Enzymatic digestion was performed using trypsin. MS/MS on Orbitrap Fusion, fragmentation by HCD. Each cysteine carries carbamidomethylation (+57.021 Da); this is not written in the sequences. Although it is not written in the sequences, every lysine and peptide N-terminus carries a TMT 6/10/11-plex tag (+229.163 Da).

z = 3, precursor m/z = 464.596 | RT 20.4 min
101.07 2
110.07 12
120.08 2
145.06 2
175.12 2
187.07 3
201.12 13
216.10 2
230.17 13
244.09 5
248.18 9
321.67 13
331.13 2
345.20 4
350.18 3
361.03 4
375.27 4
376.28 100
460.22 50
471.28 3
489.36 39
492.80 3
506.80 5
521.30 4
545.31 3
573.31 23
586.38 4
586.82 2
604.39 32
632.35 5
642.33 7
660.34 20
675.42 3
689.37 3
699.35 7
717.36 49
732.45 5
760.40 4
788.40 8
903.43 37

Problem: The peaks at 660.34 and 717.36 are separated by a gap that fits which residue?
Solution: The gap comes to 57.02. The residue that fits is glycine (G), residue mass 57.02.

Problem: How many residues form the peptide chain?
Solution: It has 9 residues.

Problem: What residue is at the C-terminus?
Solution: Lysine (K).

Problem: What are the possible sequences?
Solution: DDLSGADIK
Conf.: 99%

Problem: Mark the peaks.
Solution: 145.06 int. SG, 187.07 int. AD, 201.12 int. LS, 216.10 int. SGA, 230.17 tag ion, 244.09 int. GAD, 331.13 int. SGAD, 345.20 b1, 376.28 y1, 460.22 b2, 489.36 y2, 545.31 a3, 573.31 b3, 586.38 y3-H2O, 604.39 y3, 632.35 a4, 642.33 b4-H2O, 660.34 b4, 675.42 y4, 689.37 a5, 699.35 b5-H2O, 717.36 b5, 732.45 y5, 760.40 a6, 788.40 b6, 903.43 b7

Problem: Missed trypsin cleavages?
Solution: No.

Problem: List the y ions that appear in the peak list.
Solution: y1, y2, y3, y4 and y5.